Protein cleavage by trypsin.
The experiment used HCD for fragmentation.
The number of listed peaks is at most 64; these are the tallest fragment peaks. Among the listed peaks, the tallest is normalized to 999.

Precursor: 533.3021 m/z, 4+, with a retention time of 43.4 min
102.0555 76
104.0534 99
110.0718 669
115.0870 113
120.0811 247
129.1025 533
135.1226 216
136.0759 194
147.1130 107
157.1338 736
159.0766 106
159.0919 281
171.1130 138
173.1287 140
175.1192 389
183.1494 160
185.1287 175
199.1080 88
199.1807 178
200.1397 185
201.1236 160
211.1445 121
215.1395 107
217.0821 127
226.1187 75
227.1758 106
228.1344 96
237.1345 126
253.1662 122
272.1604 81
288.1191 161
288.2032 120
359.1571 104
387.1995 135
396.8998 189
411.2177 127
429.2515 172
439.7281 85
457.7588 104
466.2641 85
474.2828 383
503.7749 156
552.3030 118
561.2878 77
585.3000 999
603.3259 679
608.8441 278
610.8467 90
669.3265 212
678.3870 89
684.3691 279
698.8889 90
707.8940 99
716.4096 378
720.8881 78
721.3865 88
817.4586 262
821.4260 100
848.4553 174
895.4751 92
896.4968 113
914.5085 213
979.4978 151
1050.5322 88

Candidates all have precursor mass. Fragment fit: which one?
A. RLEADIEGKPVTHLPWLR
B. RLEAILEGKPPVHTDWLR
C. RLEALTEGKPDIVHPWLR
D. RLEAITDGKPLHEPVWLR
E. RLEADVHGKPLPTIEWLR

Answer: E (RLEADVHGKPLPTIEWLR). Ion types: b and y; matched: 4 for A, 3 for B, 3 for C, 3 for D and 17 for E.

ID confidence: confident, 99%
Annotation: 175.1192 -> y1+, 288.2032 -> y2+, 474.2828 -> y3+, 603.3259 -> y4+, 716.4096 -> y5+, 817.4586 -> y6+, 914.5085 -> y7+, 457.7588 -> y7++, 585.3000 -> b5+, 684.3691 -> b6+, 821.4260 -> b7+, 411.2177 -> b7++, 439.7281 -> b8++, 503.7749 -> b9++, 552.3030 -> b10++, 608.8441 -> b11++, 707.8940 -> b13++, 896.4968 -> y7-H2O+, 253.1662 -> b2-NH3+, 698.8889 -> b13-H2O++, 171.1130 -> PT-CO internal, 183.1494 -> PL-CO internal, 199.1080 -> PT internal, 211.1445 -> PL internal, 215.1395 -> TI internal, 237.1345 -> VH internal, 102.0555 -> immonium E, 110.0718 -> immonium H, 159.0919 -> immonium W